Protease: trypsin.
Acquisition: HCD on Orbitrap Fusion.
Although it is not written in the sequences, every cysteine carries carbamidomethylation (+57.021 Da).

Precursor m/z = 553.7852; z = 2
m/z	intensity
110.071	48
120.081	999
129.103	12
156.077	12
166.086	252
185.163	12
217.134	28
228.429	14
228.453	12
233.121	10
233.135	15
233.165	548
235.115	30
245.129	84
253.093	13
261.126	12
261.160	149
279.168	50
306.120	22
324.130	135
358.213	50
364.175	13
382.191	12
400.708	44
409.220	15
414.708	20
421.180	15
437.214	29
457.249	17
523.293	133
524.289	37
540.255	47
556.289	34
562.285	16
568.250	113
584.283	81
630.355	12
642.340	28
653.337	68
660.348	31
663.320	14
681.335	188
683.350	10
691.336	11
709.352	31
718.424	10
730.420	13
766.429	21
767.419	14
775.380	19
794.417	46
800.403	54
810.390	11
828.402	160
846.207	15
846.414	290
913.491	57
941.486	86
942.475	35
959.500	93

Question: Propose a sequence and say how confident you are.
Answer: FLADHPFLF [99%]

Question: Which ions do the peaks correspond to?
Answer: imm. H at 110.071, imm. F at 120.081, y1 at 166.086, internal PF-28 at 217.134, a2 at 233.165, internal PF at 245.129, internal DH at 253.093, b2 at 261.160, y2 at 279.168, internal ADH at 324.130, internal PFL at 358.213, b7^2 at 414.708, internal ADHP at 421.180, internal LADH at 437.214, y4 at 523.293, a5 at 556.289, b5 at 584.283, a6 at 653.337, y5 at 660.348, b6-18 at 663.320, b6 at 681.335, y6 at 775.380, a7 at 800.403, b7-18 at 810.390, b7 at 828.402, y7 at 846.414, a8 at 913.491, b8 at 941.486, y8 at 959.500